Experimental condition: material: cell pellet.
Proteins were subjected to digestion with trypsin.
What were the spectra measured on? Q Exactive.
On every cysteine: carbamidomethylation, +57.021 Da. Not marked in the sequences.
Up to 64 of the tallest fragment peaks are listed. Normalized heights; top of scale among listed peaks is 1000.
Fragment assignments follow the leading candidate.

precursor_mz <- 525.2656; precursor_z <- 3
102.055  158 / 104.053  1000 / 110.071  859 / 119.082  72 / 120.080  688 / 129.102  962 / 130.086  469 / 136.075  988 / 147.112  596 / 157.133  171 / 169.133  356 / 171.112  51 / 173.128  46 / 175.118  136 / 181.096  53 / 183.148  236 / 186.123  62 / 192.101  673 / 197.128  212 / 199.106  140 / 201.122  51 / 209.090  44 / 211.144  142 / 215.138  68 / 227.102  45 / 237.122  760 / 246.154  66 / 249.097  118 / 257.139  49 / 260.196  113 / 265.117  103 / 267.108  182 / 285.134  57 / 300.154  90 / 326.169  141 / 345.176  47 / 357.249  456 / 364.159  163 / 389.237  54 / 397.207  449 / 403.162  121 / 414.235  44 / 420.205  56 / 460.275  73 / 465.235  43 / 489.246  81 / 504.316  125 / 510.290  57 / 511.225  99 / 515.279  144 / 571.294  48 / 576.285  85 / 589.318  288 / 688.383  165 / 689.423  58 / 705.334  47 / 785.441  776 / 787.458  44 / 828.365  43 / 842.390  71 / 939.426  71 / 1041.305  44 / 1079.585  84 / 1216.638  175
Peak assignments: 147.112 y1 +K, 260.196 y2 +L, 357.249 y3 +P, 504.316 y4 +F, 1079.585 y9, 1216.638 y10 +H, 129.102 y1-H2O, 130.086 y1-NH3, 705.334 b12-H2O²⁺, 364.159 int PEH, 511.225 int PEHF, 102.055 imm(E), 104.053 imm(M), 110.071 imm(H), 120.080 imm(F)
Leading candidate: MPEHFNEGKFPLK
Confidence: 0.99
Monoisotopic mass: 1572.7759 Da | Precursor mass error: -0.6 ppm | Protein: Uncharacterized protein (HMPREF9195_01868, A0AA87NLK1) | Protein positions: 10-22 | Neutral mass: 1572.775 Da | Order not shown by the fragments: M1-E3, F5-K9